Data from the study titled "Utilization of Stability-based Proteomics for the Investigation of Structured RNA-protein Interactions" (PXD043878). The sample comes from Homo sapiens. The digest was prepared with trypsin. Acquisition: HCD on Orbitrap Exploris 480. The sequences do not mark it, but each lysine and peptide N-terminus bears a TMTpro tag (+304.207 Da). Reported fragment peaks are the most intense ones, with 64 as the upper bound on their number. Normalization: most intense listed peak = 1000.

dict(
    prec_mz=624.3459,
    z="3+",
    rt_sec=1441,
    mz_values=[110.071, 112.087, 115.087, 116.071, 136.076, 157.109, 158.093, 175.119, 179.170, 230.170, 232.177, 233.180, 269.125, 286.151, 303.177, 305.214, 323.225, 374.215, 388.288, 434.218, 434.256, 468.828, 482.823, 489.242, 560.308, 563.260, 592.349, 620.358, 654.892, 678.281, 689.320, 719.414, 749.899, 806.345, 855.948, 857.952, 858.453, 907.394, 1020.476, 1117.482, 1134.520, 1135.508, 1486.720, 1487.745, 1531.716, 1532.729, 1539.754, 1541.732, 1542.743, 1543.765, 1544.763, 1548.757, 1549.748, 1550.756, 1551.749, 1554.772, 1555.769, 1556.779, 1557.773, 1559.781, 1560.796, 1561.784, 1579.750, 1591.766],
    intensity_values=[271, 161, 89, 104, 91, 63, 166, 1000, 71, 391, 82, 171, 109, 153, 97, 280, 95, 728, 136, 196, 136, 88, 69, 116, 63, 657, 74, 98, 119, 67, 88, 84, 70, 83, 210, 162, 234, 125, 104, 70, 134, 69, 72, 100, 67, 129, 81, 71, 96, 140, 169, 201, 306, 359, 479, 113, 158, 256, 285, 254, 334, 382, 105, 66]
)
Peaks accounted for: y1+ at 175.12, y2+ at 303.18, y3+ at 434.22, y4+ at 563.26, y5+ at 678.28, y6+ at 806.35, y7+ at 907.39, y8+ at 1020.48, y9+ at 1134.52, b3++ at 482.82, b6++ at 654.89, b7++ at 719.41, y1-H2O+ at 157.11, y1-NH3+ at 158.09, y2-NH3+ at 286.15, R-NH3 immonium at 112.09, tag ion at 305.21
Best candidate: KNLTQDEMQR (firm, 99%)
Mods: only the fixed ones
Chemical formula: C66[13C]14H137N19[15N]4O25S
Intensity explained: 31%
Backbone bonds with an ion: 9 of 9
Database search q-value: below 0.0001
Source protein: Eukaryotic translation initiation factor 3 subunit A (EIF3A, Q14152)
Protein positions: 308-317
Taxon: Homo sapiens
Precursor neutral mass: 1870.016 Da